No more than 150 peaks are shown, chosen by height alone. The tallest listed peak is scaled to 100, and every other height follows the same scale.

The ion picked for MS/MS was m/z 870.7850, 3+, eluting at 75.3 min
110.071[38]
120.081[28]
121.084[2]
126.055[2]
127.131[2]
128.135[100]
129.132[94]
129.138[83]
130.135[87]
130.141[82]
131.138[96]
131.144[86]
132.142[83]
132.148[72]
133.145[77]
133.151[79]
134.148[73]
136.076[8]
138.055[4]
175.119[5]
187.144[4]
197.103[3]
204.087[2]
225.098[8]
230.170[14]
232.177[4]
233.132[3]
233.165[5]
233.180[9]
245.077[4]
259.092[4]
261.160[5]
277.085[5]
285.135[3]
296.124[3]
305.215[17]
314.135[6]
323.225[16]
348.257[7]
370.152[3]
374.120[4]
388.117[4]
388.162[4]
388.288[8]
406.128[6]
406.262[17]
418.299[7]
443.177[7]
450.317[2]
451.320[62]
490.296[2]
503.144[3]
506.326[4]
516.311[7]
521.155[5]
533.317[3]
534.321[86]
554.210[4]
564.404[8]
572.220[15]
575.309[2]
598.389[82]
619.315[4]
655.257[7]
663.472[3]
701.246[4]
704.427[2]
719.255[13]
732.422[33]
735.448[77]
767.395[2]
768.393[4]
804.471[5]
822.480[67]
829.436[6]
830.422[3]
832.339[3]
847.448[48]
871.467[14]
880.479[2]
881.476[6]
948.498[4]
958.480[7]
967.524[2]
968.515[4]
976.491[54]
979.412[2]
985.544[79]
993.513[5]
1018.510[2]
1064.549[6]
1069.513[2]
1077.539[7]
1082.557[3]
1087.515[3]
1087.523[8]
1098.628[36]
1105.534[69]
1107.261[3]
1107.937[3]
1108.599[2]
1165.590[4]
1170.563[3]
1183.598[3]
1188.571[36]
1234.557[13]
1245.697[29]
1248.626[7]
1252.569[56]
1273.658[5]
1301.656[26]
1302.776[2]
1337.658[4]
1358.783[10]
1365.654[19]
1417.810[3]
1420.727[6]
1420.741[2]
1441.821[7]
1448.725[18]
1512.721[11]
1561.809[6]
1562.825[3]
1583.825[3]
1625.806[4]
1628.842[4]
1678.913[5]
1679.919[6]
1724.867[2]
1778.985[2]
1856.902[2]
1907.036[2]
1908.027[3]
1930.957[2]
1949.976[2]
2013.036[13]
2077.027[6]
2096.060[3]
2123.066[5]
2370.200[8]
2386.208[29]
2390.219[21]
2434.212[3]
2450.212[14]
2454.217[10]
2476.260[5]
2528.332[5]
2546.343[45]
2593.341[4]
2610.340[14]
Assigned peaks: {"110.071": "imm. H", "120.081": "imm. F", "121.084": "imm. F isotope", "127.131": "tag reporter", "128.135": "tag reporter", "129.132": "tag reporter", "129.138": "tag reporter", "130.135": "tag reporter", "130.141": "tag reporter", "131.138": "tag reporter", "131.144": "tag reporter", "132.142": "tag reporter", "132.148": "tag reporter", "133.145": "tag reporter", "133.151": "tag reporter", "134.148": "tag reporter", "136.076": "imm. Y", "197.103": "SH-CO internal", "225.098": "SH internal", "233.165": "LF-CO internal", "245.077": "DE internal", "259.092": "EE internal", "261.160": "LF internal", "277.085": "EM(ox) internal", "285.135": "HF internal", "296.124": "PTD-H2O internal", "305.215": "cleaved tag", "314.135": "PTD internal", "370.152": "YSH-H2O internal", "374.120": "DEE internal", "388.117": "EEM(ox)-H2O internal", "388.162": "YSH internal", "406.128": "EEM(ox) internal", "406.262": "b1", "443.177": "PTDE internal", "451.320": "y1", "506.326": "a2", "516.311": "b2-H2O", "521.155": "DEEM(ox) internal", "534.321": "b2", "572.220": "PTDEE internal", "598.389": "y2", "704.427": "a4", "719.255": "PTDEEM(ox) internal", "732.422": "b4", "735.448": "y3", "804.471": "y4-H2O", "822.480": "y4", "829.436": "b5-H2O", "830.422": "b5-NH3", "847.448": "b5", "948.498": "a6", "958.480": "b6-H2O", "967.524": "y5-H2O", "968.515": "y5-NH3", "976.491": "b6", "985.544": "y5", "1077.539": "a7", "1087.523": "b7-H2O", "1098.628": "y6", "1105.534": "b7", "1188.571": "b8-CH4SO", "1234.557": "b8-H2O", "1245.697": "y7", "1252.569": "b8", "1301.656": "b9-CH4SO", "1337.658": "a9", "1358.783": "y8", "1365.654": "b9", "1441.821": "y9-CH4SO", "1448.725": "b10-CH4SO", "1512.721": "b10", "1561.809": "b11-CH4SO", "1562.825": "b11-CH4SO isotope", "1625.806": "b11", "1724.867": "b12-CH4SO", "2013.036": "y14-CH4SO", "2077.027": "y14", "2610.340": "prec"}
Best candidate: (tmtpro)-TQPTDEEM(ox)LFIYSHFK(tmtpro) [almost certain, 99%]
Modified residues: a TMTpro tag on the N-terminus, oxidation on M8 and a TMTpro tag on K16 | Molecular formula: C107[13C]14H182N22[15N]4O35S | Matched intensity: 85% | Species: Rattus norvegicus | Neutral mass: 2609.333 Da | Order not fixed by the main ion series: P3-T4

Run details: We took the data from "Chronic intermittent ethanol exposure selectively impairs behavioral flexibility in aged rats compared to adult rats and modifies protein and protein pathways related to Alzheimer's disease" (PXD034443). The sample originates from Rattus norvegicus. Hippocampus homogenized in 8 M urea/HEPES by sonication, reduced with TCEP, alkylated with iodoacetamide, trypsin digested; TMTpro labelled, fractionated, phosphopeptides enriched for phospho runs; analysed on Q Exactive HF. Recorded for this sample: material: hippocampus; time: aged (70 weeks old at start); tmt mix: ethanol gavage and water gavage rats; fraction: 8. Digestion protease: trypsin. For these measurements the instrument was Q Exactive HF.